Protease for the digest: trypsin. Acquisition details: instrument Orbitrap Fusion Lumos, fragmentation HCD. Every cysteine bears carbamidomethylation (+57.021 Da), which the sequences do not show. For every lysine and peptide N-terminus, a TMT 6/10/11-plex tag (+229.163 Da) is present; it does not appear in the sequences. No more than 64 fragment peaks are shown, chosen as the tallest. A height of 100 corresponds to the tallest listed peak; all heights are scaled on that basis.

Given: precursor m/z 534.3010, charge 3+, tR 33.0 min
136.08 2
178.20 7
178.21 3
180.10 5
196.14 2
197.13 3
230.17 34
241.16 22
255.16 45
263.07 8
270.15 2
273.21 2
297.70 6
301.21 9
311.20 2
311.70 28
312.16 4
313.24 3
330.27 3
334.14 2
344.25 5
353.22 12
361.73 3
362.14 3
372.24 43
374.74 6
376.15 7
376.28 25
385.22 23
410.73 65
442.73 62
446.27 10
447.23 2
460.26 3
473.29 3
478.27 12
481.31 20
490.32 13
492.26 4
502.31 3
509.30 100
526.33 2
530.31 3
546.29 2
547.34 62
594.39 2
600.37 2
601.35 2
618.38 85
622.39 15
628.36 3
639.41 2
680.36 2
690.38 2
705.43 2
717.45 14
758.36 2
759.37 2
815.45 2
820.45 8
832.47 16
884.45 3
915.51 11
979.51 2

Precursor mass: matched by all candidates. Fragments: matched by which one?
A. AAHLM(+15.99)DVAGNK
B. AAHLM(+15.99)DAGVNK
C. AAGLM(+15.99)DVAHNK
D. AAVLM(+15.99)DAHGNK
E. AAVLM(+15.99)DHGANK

A fits best.

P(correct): 99%
Fragment assignments: intact tag = 230.17, b(3)++ = 255.16, internal M(+15.99)D = 263.07, a(1) = 273.21, b(1) = 301.21, b(4)++ = 311.70, a(2) = 344.25, internal M(+15.99)DV = 362.14, b(2) = 372.24, internal LM(+15.99)D = 376.15, y(1) = 376.28, b(5)++ = 385.22, b(6)++ = 442.73, y(2)-NH3 = 473.29, a(3) = 481.31, y(2) = 490.32, b(7)++ = 492.26, b(3) = 509.30, y(3)-NH3 = 530.31, y(3) = 547.34, a(4) = 594.39, y(4)-H2O = 600.37, y(4)-NH3 = 601.35, y(4) = 618.38, b(4) = 622.39, b(5)-CH4SO = 705.43, y(5) = 717.45, y(6)-NH3 = 815.45, b(6)-CH4SO = 820.45, y(6) = 832.47, b(6) = 884.45, y(7)-CH4SO = 915.51, y(7) = 979.51